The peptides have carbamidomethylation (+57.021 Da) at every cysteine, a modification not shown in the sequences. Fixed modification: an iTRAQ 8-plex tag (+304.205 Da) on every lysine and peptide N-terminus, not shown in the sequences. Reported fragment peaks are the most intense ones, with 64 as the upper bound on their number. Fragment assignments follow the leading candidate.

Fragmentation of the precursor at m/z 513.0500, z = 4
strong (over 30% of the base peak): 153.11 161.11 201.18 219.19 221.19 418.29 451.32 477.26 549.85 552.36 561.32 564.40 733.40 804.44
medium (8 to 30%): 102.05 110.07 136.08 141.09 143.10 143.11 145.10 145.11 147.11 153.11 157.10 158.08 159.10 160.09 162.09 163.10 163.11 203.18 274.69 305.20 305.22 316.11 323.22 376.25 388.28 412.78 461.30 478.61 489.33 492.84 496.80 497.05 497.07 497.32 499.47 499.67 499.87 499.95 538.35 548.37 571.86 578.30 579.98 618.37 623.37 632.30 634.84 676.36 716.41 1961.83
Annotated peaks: y1 451.32, y2 552.36, y3^2 492.84, y4^2 549.85, y5^2 623.37, y7^2 716.41, b1 418.29, b2 489.33, b3 618.37, b4 733.40, b5 804.44, precursor-64^4 497.05, internal-AED 316.11, imm(E) 102.05, tag ion 305.22
Top hit: IAEDAM(ox)NKTK 99%
Modified residues: oxidation on M6
Molecular formula: C67[13C]21H153N22[15N]3O27S
Theoretical neutral mass: 2048.1704 Da
Error: +0.2 ppm
Bond coverage: 9 of 9
Residues the ladder does not order: none

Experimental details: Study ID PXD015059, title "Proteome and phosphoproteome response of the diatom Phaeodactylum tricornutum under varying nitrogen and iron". Sample organism: Phaeodactylum tricornutum. Conditions of this sample: material: cells; fraction: fraction 1. Mass spectrometer used: LTQ Orbitrap Velos.